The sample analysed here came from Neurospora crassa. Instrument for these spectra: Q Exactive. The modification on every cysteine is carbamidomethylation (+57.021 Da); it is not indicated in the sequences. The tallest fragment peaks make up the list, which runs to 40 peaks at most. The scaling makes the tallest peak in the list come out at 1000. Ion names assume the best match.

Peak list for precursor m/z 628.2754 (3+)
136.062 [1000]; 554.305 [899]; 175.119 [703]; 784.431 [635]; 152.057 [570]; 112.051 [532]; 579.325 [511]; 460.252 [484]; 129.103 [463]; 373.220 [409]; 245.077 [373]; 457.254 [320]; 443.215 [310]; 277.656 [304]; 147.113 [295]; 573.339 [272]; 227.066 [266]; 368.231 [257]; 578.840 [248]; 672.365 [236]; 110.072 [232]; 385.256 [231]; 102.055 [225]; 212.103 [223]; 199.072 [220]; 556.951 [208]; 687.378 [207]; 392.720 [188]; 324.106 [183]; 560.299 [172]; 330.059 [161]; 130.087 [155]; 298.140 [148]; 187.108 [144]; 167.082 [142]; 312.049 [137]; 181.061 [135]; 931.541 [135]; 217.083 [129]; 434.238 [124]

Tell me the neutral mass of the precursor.
Multiplying (m/z − 1.00728) by 3 gives a neutral mass of 1881.804 Da.

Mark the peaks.
y1: 175.119
y3: 373.220
y4: 460.252
y5: 573.339
y6: 687.378
y7: 784.431
y7++: 392.720
b2: 245.077
y8-H3PO4++: 434.238
b2-H2O: 227.066
a1: 102.055
a2: 217.083
Imm-H: 110.072

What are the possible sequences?
EDVAS(ph)KHAT(ph)PNLSPTR (0.99)

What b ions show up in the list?
b2.

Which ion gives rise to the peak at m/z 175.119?
That's y1 at m/z 175.119, in other words the last residue (R), charge 1+.